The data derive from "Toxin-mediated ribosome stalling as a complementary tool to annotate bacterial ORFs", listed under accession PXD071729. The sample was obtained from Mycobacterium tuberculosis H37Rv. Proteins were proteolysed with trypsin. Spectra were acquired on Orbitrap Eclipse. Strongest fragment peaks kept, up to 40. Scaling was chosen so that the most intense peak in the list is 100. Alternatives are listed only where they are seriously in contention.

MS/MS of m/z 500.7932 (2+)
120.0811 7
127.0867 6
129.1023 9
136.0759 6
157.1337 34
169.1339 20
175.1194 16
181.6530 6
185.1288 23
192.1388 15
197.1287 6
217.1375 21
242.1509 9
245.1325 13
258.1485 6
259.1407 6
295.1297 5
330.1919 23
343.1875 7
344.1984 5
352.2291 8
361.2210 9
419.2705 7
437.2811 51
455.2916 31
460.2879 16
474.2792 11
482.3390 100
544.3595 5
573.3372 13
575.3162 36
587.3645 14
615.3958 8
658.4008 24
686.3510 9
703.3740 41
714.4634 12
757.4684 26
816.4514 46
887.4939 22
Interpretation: LALQDVSVR (near certain)
Formula: C43H77N13O14; Cleavages seen: 7 of 8; Residues the ladder does not order: S7-V8
Identified fragments: 157.1337 is a2 | 175.1194 is y1 | 185.1288 is b2 | 343.1875 is y6-H2O(2+) | 361.2210 is y3 | 460.2879 is y4 | 575.3162 is y5 | 686.3510 is y6-NH3 | 703.3740 is y6 | 816.4514 is y7 | 887.4939 is y8